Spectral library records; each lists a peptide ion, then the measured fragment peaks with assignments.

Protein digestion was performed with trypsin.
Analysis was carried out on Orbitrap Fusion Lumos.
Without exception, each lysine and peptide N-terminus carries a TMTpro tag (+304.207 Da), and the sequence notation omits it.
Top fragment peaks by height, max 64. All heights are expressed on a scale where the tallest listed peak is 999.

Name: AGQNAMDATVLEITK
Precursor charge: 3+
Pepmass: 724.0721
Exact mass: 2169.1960
#MZ  int  assignment
373.709  999
552.366  976  y2
746.410  653  b5
451.319  606  y1
338.190  494
573.779  415
665.451  386  y3
794.493  301  y4
496.742  292
675.373  286  b4
907.576  275  y5
877.450  274  b6
1146.550  267  b9-H2O
561.330  238  b3
439.228  208
623.313  190
992.476  177  b7
582.784  162
270.108  153  int. DAT-H2O
392.716  124
532.261  124
376.251  123  b1
401.148  111
1164.562  109  b9
488.229  109
1063.513  103  b8
226.828  90
243.133  87  int. LE
318.111  83  int. AMD
609.316  78
565.270  71
776.483  67  y4-H2O
247.074  64  int. MD
433.272  58  b2
305.214  55  tag ion
281.168  55
215.139  47  int. IT
432.154  44  int. NAMD
226.812  41
213.159  40  int. VL
351.198  40
1006.644  40  y6
1263.628  39  b10
718.415  38  a5
1120.536  32
342.202  32  int. VLE
232.177  30
288.118  29  int. DAT
1245.619  29  b10-H2O
729.382  27  b5-NH3
976.988  22
745.409  22
185.164  21  int. VL-CO
945.490  19
849.456  17  a6
860.426  16  b6-NH3
647.439  16  y3-H2O
1107.689  15  y7
889.569  14  y5-H2O
944.988  14
173.128  13
1506.763  11
Confidence: 0.99

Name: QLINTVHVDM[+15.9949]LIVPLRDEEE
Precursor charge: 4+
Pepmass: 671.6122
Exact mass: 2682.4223
#MZ  int  assignment
736.396  999  b10^2
887.408  926  y7
662.879  642  b9^2
792.938  421  b11^2
226.826  370
555.832  298  b7^2
986.477  272  y8
778.941  247
546.355  231  b2
704.396  221
973.598  181  b6
605.367  156  b8^2
444.209  112  y7^2
451.318  96
433.272  84  b1
226.810  84
988.043  75
740.357  74  int. PLRDEE
874.528  72  b5
110.071  62  immonium H
746.942  61
849.485  60  b12^2
813.355  57
611.311  54  int. PLRDE
659.440  54  b3
330.223  54
662.377  53
856.516  47  b5-H2O
541.837  44
677.267  41  y5
926.447  41
136.075  40
869.389  39
987.540  38
437.769  37
1099.551  36  y9
435.201  35  y7-H2O^2
955.594  35  b6-H2O
370.681  34
835.484  33
476.892  32
367.245  29  int. PLR
482.271  29  int. PLRD
1167.624  26
273.681  26
428.763  26
147.192  24
1492.283  24
1533.106  23
555.328  23
316.225  23
1110.667  23  b7
301.412  22
552.454  22
305.516  22
357.442  21
441.719  21
305.214  21  tag ion
246.608  20
234.775  18
Confidence: 0.99

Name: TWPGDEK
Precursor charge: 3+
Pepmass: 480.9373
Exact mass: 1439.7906
#MZ  int  assignment
406.262  999  b1
592.341  893  b2
451.320  790  y1
752.409  529  y4
564.346  341  a2
270.108  334  int. PGD
580.362  334  y2
425.235  245  y5^2
695.389  244  y3
305.214  206  tag ion
388.251  192
574.330  190  b2-H2O
159.091  183  immonium W
226.824  182
362.236  139
570.303  128
562.351  118  y2-H2O
378.267  117  a1
548.313  88
281.679  80  y2-H2O^2
282.676  80
522.355  75
734.398  69  y4-H2O
861.442  69  b5
416.229  67  y5-H2O^2
388.287  65
849.466  57  y5
331.203  56
233.179  56
288.202  51
489.336  49
217.081  48  int. DE-CO
405.260  46
450.317  46
371.156  45
399.151  44  int. PGDE
746.417  43  b4
646.407  42
713.424  37
362.273  36
463.285  36
688.325  36
245.077  31  int. DE
230.170  28
357.216  27
626.396  25
620.336  25
606.334  23
724.371  23
627.318  21
671.312  19
717.448  17
Confidence: 0.99

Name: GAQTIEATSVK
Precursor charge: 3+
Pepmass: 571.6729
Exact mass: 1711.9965
#MZ  int  assignment
451.319  999  y1
662.378  893  b4
561.330  457  b3
550.387  399  y2
644.367  386  b4-H2O
322.687  371
637.419  343  y3
660.399  328
379.230  280
775.461  217  b5
331.693  216
226.821  177
738.468  173  y4
904.502  160  b6
522.356  152
593.395  151
433.272  145  b2
532.340  127
365.232  105
886.492  103  b6-H2O
388.235  103
443.751  102
404.282  101
809.501  86  y5
227.102  86
664.431  86
277.223  85
452.755  78
618.346  74
136.075  74
938.547  70  y6
281.169  57
362.236  54  b1
634.384  53  a4
374.237  51
747.466  49  a5
305.214  49  tag ion
388.288  48
975.543  48  b7
266.674  47
314.174  46
757.452  46  b5-H2O
243.133  44  int. IE
199.108  44
233.180  39
791.493  39  y5-H2O
284.124  39
450.303  39
827.493  38
232.177  35
920.534  34  y6-H2O
215.139  33  int. TI
876.507  21  a6
702.445  20
720.462  18  y4-H2O
442.761  17
947.550  17  a7
1121.696  15
774.470  14
1126.662  14
1145.599  14
981.572  13
Confidence: 0.99

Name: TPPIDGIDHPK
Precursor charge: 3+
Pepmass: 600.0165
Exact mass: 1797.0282
#MZ  int  assignment
548.372  999  y2
406.261  425  b1
696.892  305  y10^2
1037.536  295
708.355  241
110.071  241  immonium H
389.251  199
1043.555  191
1113.609  178  b8
810.431  148
451.320  138  y1
226.821  133
423.225  126  int. PPID
1042.553  125
828.478  119  b5
885.498  115  b6
819.453  114
343.218  96  y3^2
685.431  89  y3
274.689  89  y2^2
845.414  75
305.214  65  tag ion
648.366  63  y9^2
625.838  59  b9^2
485.785  59  y6^2
713.451  57  b4
253.093  57  int. DH
818.953  53
687.890  48  y10-H2O^2
970.566  48  y6
532.341  45
911.485  44
378.266  44  a1
418.297  44
1232.640  43
443.252  43
800.456  41  y4
233.179  41
388.287  41
334.213  40
252.161  40
547.368  40
300.687  39
362.236  38
387.236  38
1021.511  37
225.097  36  int. DH-CO
821.456  36
480.244  34  int. PPIDG
1020.513  34
565.332  32
998.583  31  b7
238.163  31
232.176  30
593.326  30  int. PPIDGI
400.732  29  y4^2
781.382  28
401.165  28  int. DGID
1392.772  27  y10
594.010  27  p-H2O^3
611.838  27
667.417  25  y3-H2O
230.170  24
1250.670  23  b9
Confidence: 0.99